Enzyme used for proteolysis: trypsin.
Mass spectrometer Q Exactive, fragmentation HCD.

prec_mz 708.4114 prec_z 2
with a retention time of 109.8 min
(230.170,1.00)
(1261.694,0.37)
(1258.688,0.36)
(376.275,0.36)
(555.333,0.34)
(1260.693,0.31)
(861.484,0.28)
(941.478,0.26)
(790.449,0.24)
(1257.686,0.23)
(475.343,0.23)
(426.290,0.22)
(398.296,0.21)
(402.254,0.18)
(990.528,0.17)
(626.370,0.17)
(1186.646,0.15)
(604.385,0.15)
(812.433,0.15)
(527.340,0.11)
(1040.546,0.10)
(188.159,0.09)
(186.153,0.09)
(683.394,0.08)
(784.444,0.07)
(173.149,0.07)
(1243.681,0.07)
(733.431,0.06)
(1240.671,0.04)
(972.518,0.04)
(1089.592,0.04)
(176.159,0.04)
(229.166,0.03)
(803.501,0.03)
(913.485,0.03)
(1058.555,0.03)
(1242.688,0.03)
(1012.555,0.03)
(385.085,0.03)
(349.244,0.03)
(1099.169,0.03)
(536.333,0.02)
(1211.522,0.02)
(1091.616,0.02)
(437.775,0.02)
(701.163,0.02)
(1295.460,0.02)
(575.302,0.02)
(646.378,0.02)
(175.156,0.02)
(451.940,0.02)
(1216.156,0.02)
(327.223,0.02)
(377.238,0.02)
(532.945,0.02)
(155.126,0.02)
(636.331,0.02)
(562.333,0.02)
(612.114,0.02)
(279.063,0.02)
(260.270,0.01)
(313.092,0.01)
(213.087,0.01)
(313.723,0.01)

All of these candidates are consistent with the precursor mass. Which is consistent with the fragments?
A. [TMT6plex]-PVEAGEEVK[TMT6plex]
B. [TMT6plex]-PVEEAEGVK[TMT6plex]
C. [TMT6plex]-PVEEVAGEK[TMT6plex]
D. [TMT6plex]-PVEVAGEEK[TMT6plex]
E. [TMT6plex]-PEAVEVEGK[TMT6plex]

[TMT6plex]-PVEAGEEVK[TMT6plex], candidate A. b and y ions matched: 16 for A, 10 for B, 9 for C, 8 for D and 7 for E.

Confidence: very strong
Ions assigned: y1 at 376.275 | y2 at 475.343 | y3 at 604.385 | y4 at 733.431 | y5 at 790.449 | y6 at 861.484 | y7 at 990.528 | y8 at 1089.592 | b1 at 327.223 | b2 at 426.290 | b3 at 555.333 | b4 at 626.370 | b5 at 683.394 | b6 at 812.433 | b7 at 941.478 | b8 at 1040.546 | y7-H2O at 972.518 | a2 at 398.296 | a3 at 527.340 | a6 at 784.444 | a7 at 913.485 | a8 at 1012.555 | whole tag at 230.170